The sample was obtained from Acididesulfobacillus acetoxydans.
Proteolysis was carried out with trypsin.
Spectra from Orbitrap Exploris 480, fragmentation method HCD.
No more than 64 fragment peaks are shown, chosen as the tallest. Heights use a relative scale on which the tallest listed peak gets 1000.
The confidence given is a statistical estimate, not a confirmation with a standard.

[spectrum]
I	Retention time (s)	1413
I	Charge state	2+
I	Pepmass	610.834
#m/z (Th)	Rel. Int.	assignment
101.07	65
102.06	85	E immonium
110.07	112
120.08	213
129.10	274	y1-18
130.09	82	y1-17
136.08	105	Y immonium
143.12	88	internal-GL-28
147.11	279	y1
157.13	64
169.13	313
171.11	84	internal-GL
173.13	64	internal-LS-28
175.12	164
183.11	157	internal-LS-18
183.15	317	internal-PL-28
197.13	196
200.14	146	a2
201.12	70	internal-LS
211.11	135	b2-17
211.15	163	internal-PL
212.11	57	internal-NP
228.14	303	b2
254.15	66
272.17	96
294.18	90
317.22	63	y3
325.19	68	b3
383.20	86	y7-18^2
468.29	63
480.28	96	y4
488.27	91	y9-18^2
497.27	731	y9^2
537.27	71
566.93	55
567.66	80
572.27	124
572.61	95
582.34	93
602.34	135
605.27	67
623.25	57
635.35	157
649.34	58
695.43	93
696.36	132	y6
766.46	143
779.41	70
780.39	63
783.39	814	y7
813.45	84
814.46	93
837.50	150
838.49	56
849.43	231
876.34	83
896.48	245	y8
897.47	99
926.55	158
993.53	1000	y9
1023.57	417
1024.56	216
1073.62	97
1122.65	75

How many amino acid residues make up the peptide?
Length: 11 residues.

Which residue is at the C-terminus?
K (lysine).

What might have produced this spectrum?
INPLSSEYGLK (prob. 0.99)

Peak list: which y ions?
y1, y3, y4, y6, y7, y8 and y9.